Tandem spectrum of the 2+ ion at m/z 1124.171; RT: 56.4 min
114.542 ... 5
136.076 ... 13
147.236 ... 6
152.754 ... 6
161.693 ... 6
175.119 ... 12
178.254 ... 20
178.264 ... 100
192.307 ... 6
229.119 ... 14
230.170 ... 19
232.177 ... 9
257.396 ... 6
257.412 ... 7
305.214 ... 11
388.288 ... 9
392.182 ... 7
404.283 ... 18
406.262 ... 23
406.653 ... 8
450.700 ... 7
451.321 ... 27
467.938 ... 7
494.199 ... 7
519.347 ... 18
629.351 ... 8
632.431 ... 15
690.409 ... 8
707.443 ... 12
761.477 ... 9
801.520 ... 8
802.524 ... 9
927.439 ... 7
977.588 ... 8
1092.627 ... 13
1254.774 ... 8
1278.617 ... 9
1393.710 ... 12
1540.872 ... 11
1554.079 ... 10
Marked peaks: 305.214 = intact tag, 406.262 = b1, 451.321 = y1, 519.347 = b2, 632.431 = b3, 690.409 = y3-NH3, 707.443 = y3, 761.477 = b4, 1254.774 = y5, 1540.872 = b8
Suggested sequence: [+304.2071]-TIIETMK[+304.2071]DQQK[+304.2071]
P(correct): 99%
Elemental formula: C80[13C]21H174N18[15N]6O29S; Theoretical neutral mass: 2246.3126 Da; Matched intensity: 27%; Protein match: SH3 domain-containing kinase-binding protein 1 (Sh3kbp1, Q8R550); Location: 665-675; Organism: Mus musculus

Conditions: The sample material stems from Mus musculus. Sample details: material: heart. Proteolytic enzyme: trypsin. Acquired on Orbitrap Fusion Lumos with HCD.